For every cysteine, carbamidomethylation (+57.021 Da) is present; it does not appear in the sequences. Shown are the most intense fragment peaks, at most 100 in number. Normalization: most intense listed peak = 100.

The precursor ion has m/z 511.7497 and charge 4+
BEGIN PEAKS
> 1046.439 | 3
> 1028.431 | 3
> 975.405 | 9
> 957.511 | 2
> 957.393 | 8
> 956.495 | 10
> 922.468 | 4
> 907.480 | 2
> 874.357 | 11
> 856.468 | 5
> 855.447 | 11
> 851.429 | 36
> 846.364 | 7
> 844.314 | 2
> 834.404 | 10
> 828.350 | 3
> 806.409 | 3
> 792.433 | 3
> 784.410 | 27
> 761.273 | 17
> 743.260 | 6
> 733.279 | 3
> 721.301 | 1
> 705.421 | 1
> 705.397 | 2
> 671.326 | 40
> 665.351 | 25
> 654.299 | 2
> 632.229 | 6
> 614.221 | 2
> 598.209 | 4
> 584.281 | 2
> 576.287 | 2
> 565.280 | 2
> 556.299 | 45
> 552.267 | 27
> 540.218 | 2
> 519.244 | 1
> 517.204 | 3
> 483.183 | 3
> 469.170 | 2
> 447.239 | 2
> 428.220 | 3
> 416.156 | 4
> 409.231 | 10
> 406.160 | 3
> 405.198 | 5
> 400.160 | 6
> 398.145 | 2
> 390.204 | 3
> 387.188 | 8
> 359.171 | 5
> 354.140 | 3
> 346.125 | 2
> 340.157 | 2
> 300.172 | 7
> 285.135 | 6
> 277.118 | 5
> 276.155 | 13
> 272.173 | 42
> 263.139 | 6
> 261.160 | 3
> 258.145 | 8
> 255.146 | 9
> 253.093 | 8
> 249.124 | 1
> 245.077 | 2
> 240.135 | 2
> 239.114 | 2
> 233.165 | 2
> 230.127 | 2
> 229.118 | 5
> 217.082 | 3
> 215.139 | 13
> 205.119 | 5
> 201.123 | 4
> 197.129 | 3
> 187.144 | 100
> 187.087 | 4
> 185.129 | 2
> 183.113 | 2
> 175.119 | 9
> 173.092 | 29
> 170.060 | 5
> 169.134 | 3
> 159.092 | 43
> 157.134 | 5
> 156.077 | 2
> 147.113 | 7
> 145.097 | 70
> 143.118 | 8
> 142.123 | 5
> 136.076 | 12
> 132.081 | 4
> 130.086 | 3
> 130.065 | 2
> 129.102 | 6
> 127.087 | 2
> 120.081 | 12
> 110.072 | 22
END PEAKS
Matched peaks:
immonium H: 110.072
immonium F: 120.081
immonium Y: 136.076
int TA-CO: 145.097
int AL-CO: 157.134
int TA: 173.092
y1: 175.119
int AL: 185.129
a2: 187.144
b2-H2O: 197.129
int LD-CO: 201.123
y3^2: 205.119
b2: 215.139
int TD: 217.082
int LD: 229.118
int HT: 239.114
int DE: 245.077
int DH: 253.093
y2-NH3: 255.146
y2: 272.173
int FH: 285.135
int TDE: 346.125
int DHT: 354.140
int DFH: 400.160
y3: 409.231
int YDH: 416.156
int DHTD: 469.170
int HTDE: 483.183
int YDHT: 517.204
y4: 556.299
y5-NH3: 654.299
y5: 671.326
y6: 784.410
b7-H2O: 828.350
b7: 846.364
y7: 855.447
y8: 956.495
b8-H2O: 957.393
b8: 975.405
ID: TLYDHTDEITALDFHPR 99%
PTMs: none
Elemental formula: C91H134N24O30
Theoretical neutral mass: 2042.9698 Da
Precursor mass error: -0.0 ppm
Backbone bonds with an ion: 11 of 16
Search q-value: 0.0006
Precursor neutral mass: 2042.970 Da

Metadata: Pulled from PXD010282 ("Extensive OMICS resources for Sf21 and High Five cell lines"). Species in the dataset: Spodoptera frugiperda and Trichoplusia ni. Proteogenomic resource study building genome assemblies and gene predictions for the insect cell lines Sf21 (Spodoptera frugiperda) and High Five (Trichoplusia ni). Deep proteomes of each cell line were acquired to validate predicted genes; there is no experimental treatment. The sample: strain: Sf21; material: cells; extract: tryptic peptides, high pH reversed-phase prefractionated; method: MaxQuant Andromeda peak list, HCD FTMS. Peptides were produced with trypsin as the protease. Charge deconvolution was applied to those fragments whose charge was readable.